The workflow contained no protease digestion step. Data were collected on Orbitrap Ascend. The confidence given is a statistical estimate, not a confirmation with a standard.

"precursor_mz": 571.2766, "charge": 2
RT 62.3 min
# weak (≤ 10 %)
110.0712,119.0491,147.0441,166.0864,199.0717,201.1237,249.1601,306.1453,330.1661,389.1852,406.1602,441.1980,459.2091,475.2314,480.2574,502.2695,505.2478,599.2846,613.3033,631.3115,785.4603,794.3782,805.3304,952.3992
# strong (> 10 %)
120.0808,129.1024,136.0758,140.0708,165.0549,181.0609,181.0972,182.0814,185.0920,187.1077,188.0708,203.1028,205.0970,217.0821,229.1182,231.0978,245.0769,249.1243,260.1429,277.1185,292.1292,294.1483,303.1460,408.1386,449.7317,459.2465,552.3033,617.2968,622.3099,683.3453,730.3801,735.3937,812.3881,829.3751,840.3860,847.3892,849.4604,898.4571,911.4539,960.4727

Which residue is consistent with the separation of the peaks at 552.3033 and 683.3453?
Spacing 131.0420 -> methionine (M), residue mass 131.0405.

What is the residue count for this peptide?
Its length is 9 residues.

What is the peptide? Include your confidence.
- TEVEMKEIY 99%

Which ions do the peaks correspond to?
136.08 → Imm-Y
182.08 → y1
203.10 → a2
231.10 → b2
330.17 → b3
389.19 → int. EMK
441.20 → b4-H2O
459.21 → b4
502.27 → int. MKEI
552.30 → y4
683.35 → y5
794.38 → y6-H2O
812.39 → y6
829.38 → b7-H2O
847.39 → b7
911.45 → y7
960.47 → b8
Probably mixed in: DEYIYRHF, 2+, precursor 571.77. Ions: y1 166.09, b2 245.08, y2 303.15, b3 408.14, y3 459.25, y4 622.31, y5 735.39, b6 840.39, y6 898.46